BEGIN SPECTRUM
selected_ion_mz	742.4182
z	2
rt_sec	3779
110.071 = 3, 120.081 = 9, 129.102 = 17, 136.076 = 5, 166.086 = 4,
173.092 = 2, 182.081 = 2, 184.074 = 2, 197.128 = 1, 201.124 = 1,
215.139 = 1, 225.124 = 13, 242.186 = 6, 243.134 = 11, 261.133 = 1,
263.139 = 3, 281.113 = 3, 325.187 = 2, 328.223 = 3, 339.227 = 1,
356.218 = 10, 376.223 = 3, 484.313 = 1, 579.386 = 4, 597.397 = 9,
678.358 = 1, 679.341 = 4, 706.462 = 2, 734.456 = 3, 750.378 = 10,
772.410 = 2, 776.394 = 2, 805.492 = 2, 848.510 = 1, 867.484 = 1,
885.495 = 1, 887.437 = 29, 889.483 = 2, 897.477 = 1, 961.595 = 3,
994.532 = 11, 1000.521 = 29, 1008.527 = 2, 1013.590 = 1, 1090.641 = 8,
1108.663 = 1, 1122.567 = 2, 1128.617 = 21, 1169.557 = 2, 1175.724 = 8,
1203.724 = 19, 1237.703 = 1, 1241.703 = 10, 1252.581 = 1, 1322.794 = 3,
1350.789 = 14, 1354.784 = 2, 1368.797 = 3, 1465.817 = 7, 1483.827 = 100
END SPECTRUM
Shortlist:
1. (ac)-SILKIHAREIFD (prob. 99%)
PTMs: acetylation on the N-terminus
Calculated mass: 1482.8195 Da
Precursor mass error: +1.6 ppm
Bonds covered: 11 of 11
Source protein: Alpha-enolase (ENO1, P06733)
Residues: 2-13
Observed mass: 1482.822 Da
Ions assigned:
m/z 1483.827: precursor
m/z 887.437: y7
m/z 1000.521: y8
m/z 1128.617: y9
m/z 1203.724: b10
m/z 1350.789: b11
m/z 225.124: b2-H2O
m/z 243.134: b2
m/z 750.378: y6
m/z 356.218: b3
m/z 1241.703: y10
m/z 120.081: immonium F
m/z 597.397: b5
m/z 1175.724: a10
m/z 1090.641: b9
m/z 242.186: internal LK
m/z 679.341: y5
m/z 579.386: b5-H2O
m/z 961.595: b8
m/z 1322.794: a11
m/z 734.456: b6
m/z 328.223: a3
m/z 110.071: immonium H
m/z 281.113: y2
m/z 1354.784: y11
m/z 706.462: a6
m/z 805.492: b7
m/z 484.313: b4
m/z 215.139: a2

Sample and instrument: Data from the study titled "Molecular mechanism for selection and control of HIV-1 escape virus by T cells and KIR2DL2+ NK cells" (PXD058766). The study covers Homo sapiens and Human immunodeficiency virus 1. The workflow contained no protease digestion step. Instrument | Q Exactive HF.